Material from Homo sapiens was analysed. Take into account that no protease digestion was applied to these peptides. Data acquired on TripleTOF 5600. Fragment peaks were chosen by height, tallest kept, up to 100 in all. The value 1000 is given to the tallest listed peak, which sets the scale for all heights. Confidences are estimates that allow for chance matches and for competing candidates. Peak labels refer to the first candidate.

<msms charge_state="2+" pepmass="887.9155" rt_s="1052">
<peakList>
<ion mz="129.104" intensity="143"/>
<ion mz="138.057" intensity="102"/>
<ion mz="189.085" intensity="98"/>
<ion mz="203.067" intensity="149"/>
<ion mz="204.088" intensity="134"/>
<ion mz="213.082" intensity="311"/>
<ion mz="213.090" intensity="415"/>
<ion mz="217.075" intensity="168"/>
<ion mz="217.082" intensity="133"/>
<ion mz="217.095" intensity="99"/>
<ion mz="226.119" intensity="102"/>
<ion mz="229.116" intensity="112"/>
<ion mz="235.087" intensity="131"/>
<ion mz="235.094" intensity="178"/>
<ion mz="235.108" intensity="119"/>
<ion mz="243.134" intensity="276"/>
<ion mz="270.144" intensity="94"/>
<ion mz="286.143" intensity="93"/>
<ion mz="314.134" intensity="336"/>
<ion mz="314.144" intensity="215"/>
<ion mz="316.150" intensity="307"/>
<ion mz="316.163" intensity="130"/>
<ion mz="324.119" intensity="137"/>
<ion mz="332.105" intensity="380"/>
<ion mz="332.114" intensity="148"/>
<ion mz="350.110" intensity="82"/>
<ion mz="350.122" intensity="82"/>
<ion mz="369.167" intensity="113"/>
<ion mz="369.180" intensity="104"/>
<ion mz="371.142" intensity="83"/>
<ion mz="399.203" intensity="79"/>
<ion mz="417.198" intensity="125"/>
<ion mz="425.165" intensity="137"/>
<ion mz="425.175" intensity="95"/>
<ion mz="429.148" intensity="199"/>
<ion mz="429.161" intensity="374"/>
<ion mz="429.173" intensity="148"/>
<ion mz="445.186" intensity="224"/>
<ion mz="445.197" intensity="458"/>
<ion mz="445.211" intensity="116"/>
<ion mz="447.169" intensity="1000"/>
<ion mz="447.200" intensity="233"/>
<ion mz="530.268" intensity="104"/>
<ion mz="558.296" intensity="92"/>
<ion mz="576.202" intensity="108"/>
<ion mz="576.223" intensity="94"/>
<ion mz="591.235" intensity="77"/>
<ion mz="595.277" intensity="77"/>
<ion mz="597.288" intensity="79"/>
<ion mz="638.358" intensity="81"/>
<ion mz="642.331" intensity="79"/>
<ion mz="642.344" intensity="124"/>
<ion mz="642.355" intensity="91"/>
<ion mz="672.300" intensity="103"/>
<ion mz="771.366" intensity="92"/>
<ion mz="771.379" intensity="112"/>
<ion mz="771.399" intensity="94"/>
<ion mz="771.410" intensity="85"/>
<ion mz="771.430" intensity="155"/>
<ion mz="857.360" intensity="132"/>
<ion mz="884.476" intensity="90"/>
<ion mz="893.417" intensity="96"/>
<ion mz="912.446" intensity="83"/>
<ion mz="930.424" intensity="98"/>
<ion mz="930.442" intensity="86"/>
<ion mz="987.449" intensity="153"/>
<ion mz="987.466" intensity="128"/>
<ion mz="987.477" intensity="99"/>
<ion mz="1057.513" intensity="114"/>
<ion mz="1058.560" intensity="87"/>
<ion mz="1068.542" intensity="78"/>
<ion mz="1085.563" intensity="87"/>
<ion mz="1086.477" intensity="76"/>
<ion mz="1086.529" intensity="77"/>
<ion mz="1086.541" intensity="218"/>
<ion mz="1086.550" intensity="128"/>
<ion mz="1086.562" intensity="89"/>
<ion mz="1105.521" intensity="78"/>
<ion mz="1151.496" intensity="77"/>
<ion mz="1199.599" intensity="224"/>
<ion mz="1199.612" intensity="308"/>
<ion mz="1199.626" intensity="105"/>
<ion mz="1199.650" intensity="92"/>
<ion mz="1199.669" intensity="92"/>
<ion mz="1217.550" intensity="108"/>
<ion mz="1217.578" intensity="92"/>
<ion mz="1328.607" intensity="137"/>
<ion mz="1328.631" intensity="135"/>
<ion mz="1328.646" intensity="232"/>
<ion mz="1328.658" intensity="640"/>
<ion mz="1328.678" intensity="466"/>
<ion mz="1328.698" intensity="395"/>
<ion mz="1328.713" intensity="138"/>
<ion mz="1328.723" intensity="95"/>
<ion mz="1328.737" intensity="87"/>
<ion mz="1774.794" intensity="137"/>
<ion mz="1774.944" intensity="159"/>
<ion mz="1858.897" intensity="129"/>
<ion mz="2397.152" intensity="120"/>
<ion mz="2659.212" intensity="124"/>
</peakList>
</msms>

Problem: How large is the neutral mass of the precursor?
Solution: A neutral mass of 1773.816 Da follows from (m/z − 1.00728) × 2.

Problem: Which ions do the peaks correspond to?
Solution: 447.17 -> y4, 1328.66 -> b12, 445.20 -> b4, 332.11 -> y3-H2O, 429.16 -> y4-H2O, 314.13 -> internal-PDT, 1199.61 -> b11, 316.15 -> b3, 235.09 -> y2, 203.07 -> b2, 217.08 -> y2-H2O, 987.47 -> b9, 417.20 -> a4, 1217.55 -> y11, 576.22 -> y5, 930.44 -> b8, 912.45 -> b8-H2O, 350.12 -> y3, 1068.54 -> b10-H2O, 1086.53 -> b10

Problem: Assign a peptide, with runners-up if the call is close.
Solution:
1) SDLEIDKEGVIEPDTD 0.99

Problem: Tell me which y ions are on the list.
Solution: y2, y3, y4, y5 and y11.

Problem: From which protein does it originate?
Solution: Putative protein FAM10A4 (ST13P4, Q8IZP2), residues 75 to 90 (not unique: other genes encoding it, 2).

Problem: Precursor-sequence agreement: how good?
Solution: The error is +0.5 ppm, given a calculated m/z of 887.9151.

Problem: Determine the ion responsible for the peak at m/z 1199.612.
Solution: That peak, m/z 1199.612, is b11: the first 11 residues (SDLEIDKEGVI), charge 1+.